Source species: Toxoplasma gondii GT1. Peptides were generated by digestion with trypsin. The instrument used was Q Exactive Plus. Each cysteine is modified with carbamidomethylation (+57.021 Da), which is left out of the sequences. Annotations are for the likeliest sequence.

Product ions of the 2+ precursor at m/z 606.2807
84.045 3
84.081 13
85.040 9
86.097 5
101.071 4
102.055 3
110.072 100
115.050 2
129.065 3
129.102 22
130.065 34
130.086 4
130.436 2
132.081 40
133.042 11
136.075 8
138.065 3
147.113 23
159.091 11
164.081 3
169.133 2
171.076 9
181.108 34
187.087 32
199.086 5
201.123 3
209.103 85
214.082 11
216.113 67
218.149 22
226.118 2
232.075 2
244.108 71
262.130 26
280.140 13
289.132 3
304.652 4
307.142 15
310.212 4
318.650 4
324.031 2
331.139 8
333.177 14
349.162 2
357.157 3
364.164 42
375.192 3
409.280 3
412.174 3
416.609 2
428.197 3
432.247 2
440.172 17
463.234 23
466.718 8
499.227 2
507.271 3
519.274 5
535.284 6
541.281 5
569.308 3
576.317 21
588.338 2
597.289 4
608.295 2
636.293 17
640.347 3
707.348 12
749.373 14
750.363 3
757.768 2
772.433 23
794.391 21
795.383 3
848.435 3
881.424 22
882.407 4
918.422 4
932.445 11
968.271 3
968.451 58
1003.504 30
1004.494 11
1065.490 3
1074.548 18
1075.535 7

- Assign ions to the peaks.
  147.113 y1 | 218.149 y2 | 333.177 y3 | 432.247 y4 | 519.274 y5 | 707.348 y7 | 794.391 y8 | 881.424 y9 | 968.451 y10 | 244.108 b2 | 331.139 b3 | 129.102 y1-H2O | 130.086 y1-NH3 | 201.123 y2-NH3 | 216.113 a2 | 84.081 imm(K-NH3) | 159.091 imm(W)

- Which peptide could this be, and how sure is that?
  GWSSSTSSVDAK
Certainty: secure, 99%